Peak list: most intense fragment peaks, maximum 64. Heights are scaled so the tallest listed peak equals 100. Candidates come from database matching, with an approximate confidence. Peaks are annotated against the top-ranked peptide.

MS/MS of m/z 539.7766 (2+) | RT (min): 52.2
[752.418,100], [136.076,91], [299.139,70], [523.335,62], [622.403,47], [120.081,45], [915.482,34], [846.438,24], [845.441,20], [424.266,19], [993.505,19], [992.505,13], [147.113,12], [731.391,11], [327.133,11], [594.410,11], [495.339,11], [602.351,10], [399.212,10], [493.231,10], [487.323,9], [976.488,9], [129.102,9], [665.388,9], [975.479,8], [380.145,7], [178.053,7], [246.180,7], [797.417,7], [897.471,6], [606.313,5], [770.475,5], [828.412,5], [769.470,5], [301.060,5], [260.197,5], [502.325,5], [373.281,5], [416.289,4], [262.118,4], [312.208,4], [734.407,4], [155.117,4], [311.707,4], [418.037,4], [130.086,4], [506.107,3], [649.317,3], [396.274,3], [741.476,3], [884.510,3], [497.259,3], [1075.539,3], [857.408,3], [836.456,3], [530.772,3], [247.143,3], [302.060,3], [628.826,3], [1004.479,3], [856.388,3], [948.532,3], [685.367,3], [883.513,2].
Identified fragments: 147.11 [y1]; 260.20 [y2]; 373.28 [y3]; 502.33 [y4]; 665.39 [y5]; 752.42 [y6]; 915.48 [y7]; 327.13 [b2]; 129.10 [y1-H2O]; 130.09 [y1-NH3]; 734.41 [y6-H2O]; 897.47 [y7-H2O]; 299.14 [a2]; 530.77 [p-H2O++]; 380.15 [int SYE]; 493.23 [int SYEL]; 136.08 [immonium Y]
Sequences that fit: {"YYSYELLK": "99%"}
Molecular formula: C53H75N9O15; Calculated mass: 1077.5383 Da; Error: +0.4 ppm; Matched intensity: 46%; Cleavages seen: 7 of 7; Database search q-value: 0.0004; Protein: Casein kinase II subunit alpha (cka1, P40231); Position in protein: 139-146; Organism: Schizosaccharomyces pombe; Observed mass: 1077.539 Da; Stretches of unproven order: none
Probably co-isolated: RGPLVVFNEDAGIVK/3 at m/z 538.64, with 246.18 [y2]; 416.29 [y4]; 424.27 [b4]; 487.32 [y5]; 523.34 [b5]; 602.35 [y6]; 622.40 [b6]; 731.39 [y7]; 769.47 [b7]; 845.44 [y8]; 883.51 [b8]; 992.51 [y9]

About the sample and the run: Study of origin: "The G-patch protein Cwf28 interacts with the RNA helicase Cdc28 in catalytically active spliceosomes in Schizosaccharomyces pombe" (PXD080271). organism=Schizosaccharomyces pombe. Conditions of this sample: strain: h- cwf28-TAP::KanMX4; genotype: Cwf28 C-terminally TAP-tagged; material: tandem affinity purification eluate from cells; treatment: bait: Cwf28-TAP; medium: YE + 5S, 32 °C; extract: tandem affinity purification, tryptic digest. Cleavage enzyme: trypsin. These are HCD spectra acquired on LTQ Orbitrap Elite.